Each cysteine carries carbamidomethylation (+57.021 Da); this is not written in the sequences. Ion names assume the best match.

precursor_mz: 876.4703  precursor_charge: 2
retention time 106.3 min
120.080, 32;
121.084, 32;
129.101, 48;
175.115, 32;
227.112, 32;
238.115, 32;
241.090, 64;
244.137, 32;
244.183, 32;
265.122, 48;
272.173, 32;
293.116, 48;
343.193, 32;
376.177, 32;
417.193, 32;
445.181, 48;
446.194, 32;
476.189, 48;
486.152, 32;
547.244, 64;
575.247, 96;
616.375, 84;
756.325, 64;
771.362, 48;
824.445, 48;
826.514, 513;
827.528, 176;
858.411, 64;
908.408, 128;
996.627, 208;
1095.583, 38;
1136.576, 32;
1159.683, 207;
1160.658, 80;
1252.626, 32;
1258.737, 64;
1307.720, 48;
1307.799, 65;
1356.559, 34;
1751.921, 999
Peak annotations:
175.12 → y1
265.12 → a2
293.12 → b2
575.25 → b6-H2O
616.38 → y6
756.33 → b7
826.51 → y8
908.41 → b9-H2O
996.63 → y10
1136.58 → b11
1159.68 → y11
1258.74 → y12
1751.92 → precursor
Peptide: YEGGSVYGIPLGGTLLR
Confidence in the match: high
Modifications: none
Precursor mass error: +0.4 ppm
Cleavages seen: 7 of 16
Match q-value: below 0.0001
Measured neutral mass: 1750.926 Da

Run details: Conditions of this sample: organism: Physcomitrella patens. Proteolysis: trypsin. Acquisition was done on TripleTOF 5600.